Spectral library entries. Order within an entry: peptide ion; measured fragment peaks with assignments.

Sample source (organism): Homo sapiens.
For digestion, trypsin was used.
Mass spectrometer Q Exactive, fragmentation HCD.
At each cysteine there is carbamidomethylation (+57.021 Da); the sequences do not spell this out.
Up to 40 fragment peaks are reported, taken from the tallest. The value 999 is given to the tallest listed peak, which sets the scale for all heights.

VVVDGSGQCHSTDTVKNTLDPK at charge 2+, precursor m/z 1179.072
2113.992=126 b20
2096.974=17 b20-NH3
1999.960=17
1701.754=26
1670.788=24 b16
1615.765=17 y14
1542.677=44 b15
1455.746=21 y13
1342.569=61 b13
1318.680=22 y12
1231.655=11 y11
1170.072=85 prec-H2O++
1161.566=26
1161.061=16
1126.502=22 b11
1080.008=31 y20++
1057.496=999 b20++
1049.478=32
1048.494=78 b20-H2O++
1040.448=14
1039.465=34 b10
1030.469=38 y19++
1015.586=46 y9
993.481=28
972.956=139 y18++
958.422=23
900.930=22 y16++
851.373=58
815.464=30 y7
772.419=15
687.368=25 y6
573.322=25 y5
572.309=44
359.191=33 y3
244.165=287 y2
226.157=27 y2-H2O
199.146=21 b2
How sure: 0.99

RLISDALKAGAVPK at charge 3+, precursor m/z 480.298
897.548=79 b8
786.481=214
769.455=623 b7
741.462=155 a7
715.312=147
670.425=178 y7
656.372=385 b6
598.361=187 b12++
585.336=383 b5
584.363=277
581.313=389
580.812=93
548.830=80 b11++
542.329=290 y6
502.263=79
484.805=89
484.261=76
471.295=133 y5
427.777=82 y9++
427.267=192
381.149=281
349.149=92
335.715=103 y7++
328.198=85 internal-KAGA
310.139=101
248.103=146
244.165=992 y2
226.155=223 y2-H2O
210.025=171
205.097=154
198.088=108
178.053=127
175.119=80
147.113=230 y1
141.102=88
136.076=80
130.086=90 y1-NH3
129.102=999 y1-H2O
120.081=592
110.072=113
How sure: 0.99

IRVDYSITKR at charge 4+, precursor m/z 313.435
621.299=300
604.377=384 y5
603.287=118
534.267=167 internal-RVDY
517.346=290 y4
484.288=173 b4
474.264=72
469.272=70
441.737=124 y7++
404.261=851 y3
395.737=131
384.224=214 y6++
379.883=552 y9+++
373.881=102
371.203=422 internal-RVD
340.862=175
303.218=133
302.692=215 y5++
296.150=70
270.192=214 b2
259.176=85 y4++
253.166=399 b2-NH3
251.102=225 internal-YS
202.634=70 y3++
201.123=71 internal-SI
195.088=333
185.103=68
175.119=257 y1
173.128=210 internal-SI-CO
149.023=64
147.113=63
147.044=72
136.076=999 immonium Y
129.102=141
120.081=138
119.049=89
112.087=91 immonium R-NH3
110.072=214
91.055=156
87.100=73
How sure: 0.99

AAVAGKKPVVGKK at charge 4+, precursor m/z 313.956
755.509=72 y7
677.348=109
627.419=258 y6
506.337=926 y10++
498.304=214 b6
497.332=72
480.295=76 b6-H2O
470.819=232 y9++
433.280=121
431.298=143 y4
394.596=131 y12+++
385.214=89
373.182=93
371.245=196
370.917=168 y11+++
339.175=73
337.894=83 y10+++
332.229=124 y3
305.682=138
305.190=165 b7-NH3++
304.160=147
286.151=72
249.645=71
235.144=88
186.123=185 internal-GK
175.119=204
171.113=305 internal-AV
159.076=77
149.023=199
147.113=248 y1
143.118=724 internal-AV-CO
143.081=201 b2
136.076=385
131.081=213
130.087=152 y1-NH3
129.102=999 y1-H2O
115.087=374 a2
110.071=139
100.076=155
91.055=378
How sure: 0.90

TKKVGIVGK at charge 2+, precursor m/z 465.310
726.486=64 b7
700.471=474 y7
687.344=51
586.295=63
585.301=24
572.375=218 y6
540.271=52
490.736=122
473.310=98 y5
456.307=44 prec-H2O++
456.252=90
414.785=89 y8++
350.738=49 y7++
339.140=60
338.202=53
303.203=73 y3
284.172=40
252.110=73
239.113=47
230.149=210 b2
212.140=62 b2-H2O
204.134=165 y2
185.164=73
185.127=25
175.119=65
174.087=69
147.113=206 y1
136.076=108
133.043=53
130.086=83 y1-NH3
129.102=999 y1-H2O
110.072=219
102.055=141
101.071=106
86.097=219 immonium L/I
84.081=362 immonium K-NH3
84.045=125
74.061=155 a1
72.081=120 immonium V
70.066=132
How sure: 0.99